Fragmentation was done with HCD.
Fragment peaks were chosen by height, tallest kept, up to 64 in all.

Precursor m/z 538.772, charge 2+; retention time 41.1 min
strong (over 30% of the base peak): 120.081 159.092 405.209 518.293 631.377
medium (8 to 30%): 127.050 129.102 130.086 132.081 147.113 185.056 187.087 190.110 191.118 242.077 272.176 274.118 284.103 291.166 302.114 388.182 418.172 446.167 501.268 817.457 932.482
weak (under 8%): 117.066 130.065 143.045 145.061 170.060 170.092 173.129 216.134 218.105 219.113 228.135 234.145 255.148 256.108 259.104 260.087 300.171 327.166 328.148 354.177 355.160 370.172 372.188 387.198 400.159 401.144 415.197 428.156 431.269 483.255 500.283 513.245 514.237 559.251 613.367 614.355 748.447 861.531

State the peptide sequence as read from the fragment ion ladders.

Precursor m/z = 538.772, charge = 2+, neutral mass = 1075.529 Da.

Take water plus a proton (19.018) as the start and read the y series from the C-terminus:
y1 147.113: +128.095 = K
y2 234.145: +87.032 = S
y3 291.166: +57.021 = G
y4 405.209: +114.043 = N
y5 518.293: +113.084 = L/I
y6 631.377: +113.084 = L/I
y7 817.457: +186.080 = W
y8 932.482: +115.025 = D
Whole peptide (MH+) minus the last y ion: 144.05 = possibly G + S

Stepping through the b ions from the N-terminus, beginning from a proton (1.007):
b2 145.061: +144.054 = possibly G + S
b3 260.087: +115.026 = D
b4 446.167: +186.080 = W
b5 559.251: +113.084 = L/I

These singly charged ions give only part of the sequence: [144.054]DWLLNGSK. Each L may be isoleucine.

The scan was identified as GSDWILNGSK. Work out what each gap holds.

144.054: GS, 144.053 by calculation
Calculated mass 1075.530 Da; observed 1075.529 Da.

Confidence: 0.99
Annotated peaks:
- y1, 147.113
- y2, 234.145
- y3, 291.166
- y4, 405.209
- y5, 518.293
- y6, 631.377
- y7, 817.457
- y8, 932.482
- b2, 145.061
- b3, 260.087
- b4, 446.167
- b5, 559.251
- y1-H2O, 129.102
- y1-NH3, 130.086
- y2-H2O, 216.134
- y4-H2O, 387.198
- y4-NH3, 388.182
- y5-H2O, 500.283
- y5-NH3, 501.268
- y6-H2O, 613.367
- y6-NH3, 614.355
- b2-H2O, 127.050
- b3-H2O, 242.077
- b4-H2O, 428.156
- a2, 117.066
- a4, 418.172
- int(LN), 228.135
- int(NGS), 259.104
- int(WI-CO), 272.176
- int(DW-CO), 274.118
- int(WI), 300.171
- int(DW), 302.114
- int(LNGS), 372.188
- int(DWI), 415.197
- W immonium, 159.092